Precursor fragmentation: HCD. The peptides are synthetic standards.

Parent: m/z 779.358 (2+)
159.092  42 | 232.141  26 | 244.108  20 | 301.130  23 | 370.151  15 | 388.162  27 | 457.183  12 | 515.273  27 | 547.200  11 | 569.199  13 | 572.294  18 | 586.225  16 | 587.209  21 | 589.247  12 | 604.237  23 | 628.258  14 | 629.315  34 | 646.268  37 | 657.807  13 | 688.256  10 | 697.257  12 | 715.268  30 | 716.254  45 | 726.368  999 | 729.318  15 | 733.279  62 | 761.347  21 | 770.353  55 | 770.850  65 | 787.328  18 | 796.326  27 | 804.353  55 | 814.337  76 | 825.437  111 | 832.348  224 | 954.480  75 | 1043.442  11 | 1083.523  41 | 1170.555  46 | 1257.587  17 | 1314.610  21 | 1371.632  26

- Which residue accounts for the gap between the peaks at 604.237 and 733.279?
  The gap amounts to 129.042; the matching residue is glutamate (E) at residue mass 129.043.

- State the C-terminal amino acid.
  Arginine (R)

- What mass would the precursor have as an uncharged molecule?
  A neutral mass of 1556.701 Da follows from (m/z − 1.00728) × 2.

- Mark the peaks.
  726.368 = y7 | 832.348 = b8 | 825.437 = y8 | 814.337 = b8-18 | 954.480 = y9 | 770.850 = precursor-17^2 | 733.279 = b7 | 770.353 = precursor-18^2 | 804.353 = a8 | 1170.555 = y11 | 159.092 = imm(W) | 1083.523 = y10 | 629.315 = y6 | 715.268 = b7-18 | 515.273 = y4 | 388.162 = b4 | 232.141 = y2 | 1371.632 = y14 | 604.237 = b6 | 301.130 = b3 | 1314.610 = y13 | 244.108 = b2 | 572.294 = y5 | 1257.587 = y12 | 586.225 = b6-18 | 370.151 = b4-18 | 657.807 = y13^2 | 457.183 = b5-18 | 1043.442 = b11

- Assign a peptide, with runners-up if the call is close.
  WGGSSEEVPGGPWGR, probability 0.99

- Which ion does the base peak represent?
  m/z 726.368 is identified as y7, representing the last 7 residues (PGGPWGR), charge 1+.

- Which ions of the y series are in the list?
  y2, y4, y5, y6, y7, y8, y9, y10, y11, y12, y13 and y14.

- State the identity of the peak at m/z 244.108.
  That's b2 at m/z 244.108, in other words the first 2 residues (WG), charge 1+.

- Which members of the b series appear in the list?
  b2, b3, b4, b6, b7, b8 and b11.